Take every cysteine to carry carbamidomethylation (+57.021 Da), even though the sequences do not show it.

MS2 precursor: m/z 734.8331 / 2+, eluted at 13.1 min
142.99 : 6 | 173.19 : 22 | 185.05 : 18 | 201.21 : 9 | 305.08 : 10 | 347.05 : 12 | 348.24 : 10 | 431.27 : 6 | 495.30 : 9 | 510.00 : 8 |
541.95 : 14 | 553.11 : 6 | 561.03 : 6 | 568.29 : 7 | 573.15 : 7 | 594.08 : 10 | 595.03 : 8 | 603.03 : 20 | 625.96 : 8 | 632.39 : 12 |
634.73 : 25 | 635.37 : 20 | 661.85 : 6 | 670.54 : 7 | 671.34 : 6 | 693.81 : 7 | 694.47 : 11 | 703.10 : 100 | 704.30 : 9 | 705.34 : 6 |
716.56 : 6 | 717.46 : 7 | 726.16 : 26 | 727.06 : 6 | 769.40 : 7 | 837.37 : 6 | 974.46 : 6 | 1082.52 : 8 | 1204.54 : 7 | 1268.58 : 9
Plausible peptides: {"SIGEGQQHHM[Oxidation]GGSK": 0.99}
Mods: oxidation on M10
Calculated monoisotopic mass: 1467.6525 Da
Explained intensity: 36%
Neutral mass: 1467.652 Da
Termini: one end was not made by the enzyme
Order not shown by the fragments: S1-I2, G3-E4, G5-Q7, G11-S13
Fragment matches:
173.19 → a(2)
201.21 → b(2)
348.24 → y(4)
495.30 → y(5)
541.95 → y(10)++
625.96 → y(12)-H2O++
632.39 → y(6)
634.73 → y(12)++
661.85 → b(13)++
726.16 → prec-H2O++
769.40 → y(7)
837.37 → b(8)
974.46 → b(9)
1082.52 → y(10)
1268.58 → y(12)

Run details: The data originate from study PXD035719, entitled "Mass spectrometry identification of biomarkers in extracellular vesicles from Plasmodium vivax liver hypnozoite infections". Recorded for this sample: material: plasma extracellular vesicles. The digestion used trypsin. Spectra were acquired by HCD fragmentation; the instrument was Orbitrap Fusion Lumos. Fragments were measured at unit resolution, so match them within 0.5 m/z.